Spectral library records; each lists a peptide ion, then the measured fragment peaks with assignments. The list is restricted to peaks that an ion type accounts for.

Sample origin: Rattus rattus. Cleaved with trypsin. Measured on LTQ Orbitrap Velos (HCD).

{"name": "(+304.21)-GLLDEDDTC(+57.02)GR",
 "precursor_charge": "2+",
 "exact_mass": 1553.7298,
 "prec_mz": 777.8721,
 "peakList": [[493.219, 100, "y(4)+"], [362.232, 93, "b(1)+"], [608.247, 49, "y(5)+"], [175.119, 36, "y(1)+"], [475.316, 31, "b(2)+"], [447.321, 30, "a(2)+"], [158.093, 27, "y(1)-NH3+"], [852.316, 24, "y(7)+"], [375.145, 24, "y(3)-NH3+"], [133.043, 17, "imm. C(cam)"], [232.141, 16, "y(2)+"], [262.086, 16, "int TC(+57.02)"], [703.428, 15, "b(4)+"], [392.171, 14, "y(3)+"], [245.077, 12, "int DE"], [723.273, 12, "y(6)+"], [215.114, 10, "y(2)-NH3+"], [588.400, 9, "b(3)+"], [360.104, 9, "int DED"], [218.060, 9, "int C(+57.02)G"], [112.087, 9, "imm. R-NH3"], [217.083, 8, "int DT"], [229.121, 8, "int LD"], [476.191, 8, "y(4)-NH3+"], [591.220, 7, "y(5)-NH3+"], [342.094, 7, "int DED-H2O"], [967.345, 7, "y(8)+"], [834.305, 6, "y(7)-H2O+"], [305.210, 5, "intact tag"], [590.237, 5, "y(5)-H2O+"], [475.209, 4, "y(4)-H2O+"], [1080.428, 4, "y(9)+"], [475.131, 4, "int DEDD"], [199.072, 4, "int DT-H2O"]]}
How sure: 99%

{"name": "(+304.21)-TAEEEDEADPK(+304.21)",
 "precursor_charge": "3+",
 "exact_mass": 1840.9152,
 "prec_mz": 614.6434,
 "peakList": [[548.368, 100, "y(2)+"], [274.687, 65, "y(2)++"], [451.315, 39, "y(1)+"], [606.337, 31, "b(3)+"], [735.379, 25, "b(4)+"], [245.077, 24, "int ED"], [979.449, 22, "b(6)+"], [102.055, 19, "imm. E"], [477.294, 18, "b(2)+"], [406.257, 16, "b(1)+"], [864.423, 15, "b(5)+"], [356.109, 10, "int EED-H2O"], [241.082, 8, "int EE-H2O"], [305.210, 7, "intact tag"], [227.066, 7, "int ED-H2O"], [1108.494, 6, "b(7)+"], [217.082, 6, "int ED-CO"], [459.284, 6, "b(2)-H2O+"], [663.395, 5, "y(3)+"], [259.093, 5, "int EE"], [298.103, 5, "int DEA-H2O"], [201.087, 4, "int AE"], [578.343, 4, "a(3)+"], [707.386, 4, "a(4)+"], [316.114, 4, "int DEA"], [374.119, 4, "int EED"], [1294.558, 4, "b(9)+"], [530.358, 3, "y(2)-H2O+"], [961.438, 3, "b(6)-H2O+"], [836.429, 3, "a(5)+"], [717.368, 3, "b(4)-H2O+"], [332.202, 3, "y(3)++"], [588.328, 3, "b(3)-H2O+"]]}
How sure: 99%

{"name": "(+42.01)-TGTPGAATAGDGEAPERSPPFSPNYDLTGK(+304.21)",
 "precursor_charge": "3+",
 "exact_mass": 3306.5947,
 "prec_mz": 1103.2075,
 "peakList": [[226.119, 100, "int PGA"], [297.156, 69, "int PGAA"], [302.135, 49, "b(3)+"], [256.129, 42, "int GTP"], [609.383, 36, "y(3)+"], [722.468, 35, "y(4)+"], [508.336, 35, "y(2)+"], [183.076, 31, "b(2)-H2O+"], [1055.553, 31, "y(16)++ 13C"], [1184.102, 23, "y(19)++ 13C"], [398.204, 23, "int PGAAT"], [451.315, 20, "y(1)+"], [274.140, 19, "a(3)+"], [837.494, 19, "y(5)+"], [527.246, 18, "b(6)+"], [238.119, 18, "int GTP-H2O"], [284.124, 18, "b(3)-H2O+"], [820.432, 18, "y(12)++"], [1055.047, 18, "y(16)++"], [438.197, 18, "b(5)-H2O+"], [315.167, 17, "int AATA"], [456.210, 17, "b(5)+"], [509.235, 17, "b(6)-H2O+"], [1091.070, 17, "y(17)++ 13C"], [144.066, 12, "b(1)+"], [1212.652, 12, "y(8)+ 13C"], [1211.658, 11, "y(8)+"], [580.272, 10, "b(7)-H2O+"], [1183.601, 10, "y(19)++"], [490.193, 10, "int PNYD"], [1090.571, 9, "y(17)++"], [1000.553, 9, "y(6)+"], [469.242, 8, "int PGAATA"]]}
How sure: 99%